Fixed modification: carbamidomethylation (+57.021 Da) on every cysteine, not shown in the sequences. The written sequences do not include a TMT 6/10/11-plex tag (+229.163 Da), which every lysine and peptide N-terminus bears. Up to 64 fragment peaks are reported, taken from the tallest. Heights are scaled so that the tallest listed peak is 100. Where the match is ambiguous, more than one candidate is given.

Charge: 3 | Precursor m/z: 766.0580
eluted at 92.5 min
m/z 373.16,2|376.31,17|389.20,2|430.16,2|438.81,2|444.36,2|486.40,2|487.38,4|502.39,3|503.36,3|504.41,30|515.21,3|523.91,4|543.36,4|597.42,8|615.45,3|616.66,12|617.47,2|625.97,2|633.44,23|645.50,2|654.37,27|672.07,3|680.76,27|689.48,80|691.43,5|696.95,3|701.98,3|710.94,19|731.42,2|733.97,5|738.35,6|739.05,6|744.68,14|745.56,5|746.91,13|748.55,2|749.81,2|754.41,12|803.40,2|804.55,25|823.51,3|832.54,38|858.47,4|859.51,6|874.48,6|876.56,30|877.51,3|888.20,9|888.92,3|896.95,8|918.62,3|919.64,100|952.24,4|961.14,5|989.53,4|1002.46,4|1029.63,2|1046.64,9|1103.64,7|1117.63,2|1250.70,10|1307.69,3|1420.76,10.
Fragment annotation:
* 919.64 = b(6)
* 689.48 = y(10)^2
* 832.54 = b(13)^2
* 504.41 = y(2)
* 876.56 = y(5)
* 680.76 = y(10)-H2O^2 or y(10)-NH3^2
* 654.37 = b(10)^2
* 804.55 = b(5)
* 633.44 = y(3)
* 710.94 = b(11)^2
* 376.31 = y(1)
* 746.91 = y(11)^2
* 1420.76 = b(11)
* 1250.70 = b(9)
* 1046.64 = y(7)
* 888.20 = b(14)-H2O^2
* 896.95 = b(14)^2
* 597.42 = y(8)^2
* 1103.64 = b(8)
* 859.51 = y(5)-NH3
* 961.14 = b(15)^2
* 691.43 = b(4)
* 543.36 = b(8)-H2O^2
* 989.53 = y(6)
* 523.91 = y(7)^2
* 858.47 = y(5)-H2O
* 487.38 = y(2)-NH3
* 1307.69 = b(10)
* 701.98 = b(11)-H2O^2
* 877.51 = y(5) 13C
* 823.51 = b(13)-H2O^2
* 615.45 = y(3)-H2O
* 486.40 = y(2)-H2O
* 438.81 = y(5)^2
* 645.50 = b(10)-H2O^2
* 1029.63 = y(7)-NH3
* 444.36 = b(2)
* 803.40 = y(12)^2
* 625.97 = b(9)^2
Sequences that fit:
- LTSCIDPSM[Oxidation]GLNEEQK [0.99]
Molecular formula: C90[13C]8H164N22[15N]2O34S2
Calculated monoisotopic mass: 2295.1492 Da
Mass error: +1.3 ppm
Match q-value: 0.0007
Taxon: Homo sapiens
Specificity: one end was not made by the enzyme

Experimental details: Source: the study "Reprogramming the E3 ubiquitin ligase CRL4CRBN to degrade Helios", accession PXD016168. This one is from Homo sapiens. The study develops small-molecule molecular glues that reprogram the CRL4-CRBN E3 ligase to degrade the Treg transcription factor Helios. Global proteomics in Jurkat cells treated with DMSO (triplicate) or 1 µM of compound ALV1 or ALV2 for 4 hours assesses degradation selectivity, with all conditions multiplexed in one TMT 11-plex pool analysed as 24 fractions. Peptides were generated by digestion with trypsin. Tandem mass spectra were obtained on Orbitrap Fusion Lumos by means of CID fragmentation. MS2 resolution: low (0.5 m/z tolerance).